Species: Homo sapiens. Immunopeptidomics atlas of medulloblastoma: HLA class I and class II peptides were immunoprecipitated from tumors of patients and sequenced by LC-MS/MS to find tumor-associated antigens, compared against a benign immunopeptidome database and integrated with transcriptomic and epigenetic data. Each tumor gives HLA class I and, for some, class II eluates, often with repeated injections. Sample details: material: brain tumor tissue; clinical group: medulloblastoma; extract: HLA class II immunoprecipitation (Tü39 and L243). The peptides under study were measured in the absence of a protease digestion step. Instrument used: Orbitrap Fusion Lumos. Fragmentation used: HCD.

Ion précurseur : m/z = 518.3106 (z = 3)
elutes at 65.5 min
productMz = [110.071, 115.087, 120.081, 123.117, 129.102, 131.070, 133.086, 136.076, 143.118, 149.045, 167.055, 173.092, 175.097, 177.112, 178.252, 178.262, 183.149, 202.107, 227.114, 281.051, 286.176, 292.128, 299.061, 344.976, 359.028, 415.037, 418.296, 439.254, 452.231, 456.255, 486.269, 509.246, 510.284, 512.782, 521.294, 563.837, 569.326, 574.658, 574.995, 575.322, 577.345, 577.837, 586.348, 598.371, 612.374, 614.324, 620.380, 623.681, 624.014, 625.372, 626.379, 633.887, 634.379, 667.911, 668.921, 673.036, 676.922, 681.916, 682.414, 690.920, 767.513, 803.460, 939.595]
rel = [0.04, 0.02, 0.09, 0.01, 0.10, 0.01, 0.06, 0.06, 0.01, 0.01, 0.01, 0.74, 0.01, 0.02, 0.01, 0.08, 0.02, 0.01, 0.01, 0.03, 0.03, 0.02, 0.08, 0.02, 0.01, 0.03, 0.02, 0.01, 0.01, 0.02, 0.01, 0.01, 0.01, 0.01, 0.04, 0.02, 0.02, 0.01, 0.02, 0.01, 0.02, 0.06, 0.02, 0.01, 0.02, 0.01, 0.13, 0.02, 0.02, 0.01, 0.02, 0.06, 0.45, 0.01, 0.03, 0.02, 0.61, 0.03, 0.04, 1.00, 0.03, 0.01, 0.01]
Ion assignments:
- y2, 173.092
- y3, 286.176
- y7, 767.513
- y9, 939.595
- b4, 486.269
- b5, 614.324
- b9++, 521.294
- b10++, 577.837
- b11++, 634.379
- b12++, 690.920
- b2-NH3, 227.114
- b9-NH3++, 512.782
- b10-NH3++, 569.326
- b11-H2O++, 625.372
- b12-H2O++, 681.916
- b12-NH3++, 682.414
Suggested sequence: SREIQTAVRLLLPG (confidence 99%)
Chemical formula: C68H121N21O20
Monoisotopic mass: 1551.9097 Da
Precursor mass error: +0.2 ppm
Bond coverage: 7 of 13
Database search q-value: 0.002
Observed mass: 1551.910 Da
Order taken from the database: S1-I4, T6-A7, V8-R9, P13-G14